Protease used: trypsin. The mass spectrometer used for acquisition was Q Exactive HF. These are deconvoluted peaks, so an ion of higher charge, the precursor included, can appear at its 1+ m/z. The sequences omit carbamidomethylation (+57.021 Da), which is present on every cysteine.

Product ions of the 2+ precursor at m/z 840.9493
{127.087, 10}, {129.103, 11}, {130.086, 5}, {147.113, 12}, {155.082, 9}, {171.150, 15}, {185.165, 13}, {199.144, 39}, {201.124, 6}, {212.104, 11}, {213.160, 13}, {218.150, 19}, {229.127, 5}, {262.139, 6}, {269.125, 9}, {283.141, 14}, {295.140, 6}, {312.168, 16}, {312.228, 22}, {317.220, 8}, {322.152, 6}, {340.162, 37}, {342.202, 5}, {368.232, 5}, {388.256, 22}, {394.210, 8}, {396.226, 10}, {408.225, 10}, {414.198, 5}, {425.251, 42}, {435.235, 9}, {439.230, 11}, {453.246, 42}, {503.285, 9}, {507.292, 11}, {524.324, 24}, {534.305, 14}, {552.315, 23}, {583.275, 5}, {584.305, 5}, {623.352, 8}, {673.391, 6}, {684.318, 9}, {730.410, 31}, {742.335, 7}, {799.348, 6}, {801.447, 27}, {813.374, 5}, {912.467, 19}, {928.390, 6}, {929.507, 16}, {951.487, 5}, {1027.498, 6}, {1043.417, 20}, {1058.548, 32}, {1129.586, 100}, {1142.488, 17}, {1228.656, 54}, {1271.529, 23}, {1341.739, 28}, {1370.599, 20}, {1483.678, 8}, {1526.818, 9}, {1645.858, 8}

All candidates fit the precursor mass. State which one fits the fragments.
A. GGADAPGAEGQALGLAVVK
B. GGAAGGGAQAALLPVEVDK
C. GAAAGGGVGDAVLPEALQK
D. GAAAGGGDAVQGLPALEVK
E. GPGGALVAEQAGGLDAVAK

E = GPGGALVAEQAGGLDAVAK.

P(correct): 99%
Ion assignments:
a2	127.087
y1-H2O	129.103
y1-NH3	130.086
y1	147.113
b2	155.082
int. LV-CO	185.165
y2-NH3	201.124
b3	212.104
int. LV	213.160
y2	218.150
b4	269.125
int. PGGA	283.141
a5	312.168
y3	317.220
b5-H2O	322.152
b5	340.162
y4	388.256
int. PGGAL	396.226
a6	425.251
b6-H2O	435.235
b6	453.246
y5	503.285
b7-H2O	534.305
b7	552.315
b8	623.352
y7	673.391
y8	730.410
y9	801.447
y10	929.507
b11	951.487
y11	1058.548
y12	1129.586
y13	1228.656
y14	1341.739
y17	1526.818